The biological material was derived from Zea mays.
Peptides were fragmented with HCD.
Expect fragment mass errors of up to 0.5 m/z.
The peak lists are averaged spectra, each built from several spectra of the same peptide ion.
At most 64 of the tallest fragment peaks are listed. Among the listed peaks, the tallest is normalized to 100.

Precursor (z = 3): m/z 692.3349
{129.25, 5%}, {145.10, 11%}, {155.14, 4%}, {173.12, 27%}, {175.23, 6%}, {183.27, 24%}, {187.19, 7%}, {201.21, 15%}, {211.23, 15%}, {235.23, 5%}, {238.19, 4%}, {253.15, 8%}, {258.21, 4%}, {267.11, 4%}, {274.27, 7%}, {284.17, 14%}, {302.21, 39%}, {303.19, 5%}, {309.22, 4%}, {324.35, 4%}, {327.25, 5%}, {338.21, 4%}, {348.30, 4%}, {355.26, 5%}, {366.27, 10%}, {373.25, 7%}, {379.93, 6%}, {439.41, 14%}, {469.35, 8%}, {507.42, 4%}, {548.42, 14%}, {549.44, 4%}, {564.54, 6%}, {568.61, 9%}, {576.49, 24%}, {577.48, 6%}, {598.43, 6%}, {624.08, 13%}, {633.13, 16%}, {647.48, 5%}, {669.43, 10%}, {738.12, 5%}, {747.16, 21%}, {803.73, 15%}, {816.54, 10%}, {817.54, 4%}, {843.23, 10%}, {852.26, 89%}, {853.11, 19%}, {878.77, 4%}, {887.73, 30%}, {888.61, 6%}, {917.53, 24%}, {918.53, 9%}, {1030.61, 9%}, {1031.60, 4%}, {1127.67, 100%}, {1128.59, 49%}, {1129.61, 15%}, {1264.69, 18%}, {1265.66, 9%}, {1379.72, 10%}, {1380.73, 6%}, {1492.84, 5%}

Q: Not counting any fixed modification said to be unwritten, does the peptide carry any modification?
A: None to report.

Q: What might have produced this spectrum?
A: DGEAPILDHPITFAEMYR - 0.99

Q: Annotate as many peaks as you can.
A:
  175.23 y1
  338.21 y2
  469.35 y3
  235.23 y3++
  598.43 y4
  669.43 y5
  816.54 y6
  917.53 y7
  1030.61 y8
  1127.67 y9
  564.54 y9++
  1264.69 y10
  633.13 y10++
  1379.72 y11
  1492.84 y12
  747.16 y12++
  803.73 y13++
  852.26 y14++
  568.61 y14+++
  887.73 y15++
  173.12 b2
  302.21 b3
  373.25 b4
  187.19 b4++
  624.08 y10-H2O++
  738.12 y12-H2O++
  843.23 y14-H2O++
  155.14 b2-H2O
  284.17 b3-H2O
  355.26 b4-H2O
  145.10 a2
  274.27 a3
  817.54 y6 isotope
  918.53 y7 isotope
  1031.60 y8 isotope
  1128.59 y9 isotope
  1265.66 y10 isotope
  1380.73 y11 isotope

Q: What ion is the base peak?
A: The peak at m/z 1127.67 comes from y9, that is, the last 9 residues (PITFAEMYR), charge 1+.

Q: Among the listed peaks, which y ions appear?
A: y1, y2, y3, y4, y5, y6, y7, y8, y9, y10, y11, y12, y13, y14 and y15.